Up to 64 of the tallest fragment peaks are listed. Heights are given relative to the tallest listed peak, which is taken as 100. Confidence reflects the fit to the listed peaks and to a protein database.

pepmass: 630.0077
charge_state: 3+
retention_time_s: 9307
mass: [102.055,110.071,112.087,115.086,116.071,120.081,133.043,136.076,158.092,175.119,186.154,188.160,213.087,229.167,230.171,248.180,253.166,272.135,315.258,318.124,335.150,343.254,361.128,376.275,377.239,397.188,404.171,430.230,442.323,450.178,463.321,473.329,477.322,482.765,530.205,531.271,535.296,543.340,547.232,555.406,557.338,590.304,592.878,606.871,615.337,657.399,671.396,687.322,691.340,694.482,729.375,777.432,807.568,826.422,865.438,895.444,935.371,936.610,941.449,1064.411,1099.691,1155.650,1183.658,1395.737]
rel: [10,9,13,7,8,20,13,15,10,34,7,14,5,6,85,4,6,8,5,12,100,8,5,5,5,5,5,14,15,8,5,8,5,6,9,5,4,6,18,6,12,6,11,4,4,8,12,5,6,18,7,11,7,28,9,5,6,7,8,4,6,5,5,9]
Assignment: [+229.1629]-IVLRLEC[+57.0215]VEPN[+0.9840]C[+57.0215]R [0.99]
Modified residues: a TMT 6/10/11-plex tag on the N-terminus, carbamidomethylation on C7, deamidation on N11 and carbamidomethylation on C12
Mass error: +5.5 ppm
Bond coverage: 11 of 12
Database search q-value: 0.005
From protein: Large ribosomal subunit protein eL42 (Rpl36a, P83882)
Protein positions: 66-78
Peak annotations: 102.055 -> immonium E, 112.087 -> immonium R-NH3, 133.043 -> immonium C(cam), 158.092 -> y1-NH3, 175.119 -> y1, 213.087 -> PN[+0.9840] internal, 230.171 -> whole tag, 315.258 -> a1, 318.124 -> y2-NH3, 335.150 -> y2, 343.254 -> b1, 442.323 -> b2, 450.178 -> y3, 477.322 -> b6^2, 530.205 -> y4-NH3, 547.232 -> y4, 555.406 -> b3, 557.338 -> b7^2, 606.871 -> b8^2, 671.396 -> b9^2, 694.482 -> b4-NH3, 777.432 -> b11^2, 807.568 -> b5-NH3, 935.371 -> y7, 936.610 -> b6-NH3, 1064.411 -> y8

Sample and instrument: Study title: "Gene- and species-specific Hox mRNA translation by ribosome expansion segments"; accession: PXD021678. Sample source (organism): Mus musculus. 4xS1m aptamer RNA affinity pulldown from cryomilled lysates, RNase A elution, reduction/alkylation, trypsin digestion, C18 desalting, TMT 6plex labelling; nano-UPLC C18 180 min gradient, Orbitrap Elite data-dependent top-15 HCD. Conditions of this sample: strain: C3H/10T1/2; material: cell lysate; extract: 4xS1m aptamer RNA pulldown, RNase A eluate. Enzyme used for proteolysis: trypsin. Spectra from LTQ Orbitrap Elite, fragmentation method HCD.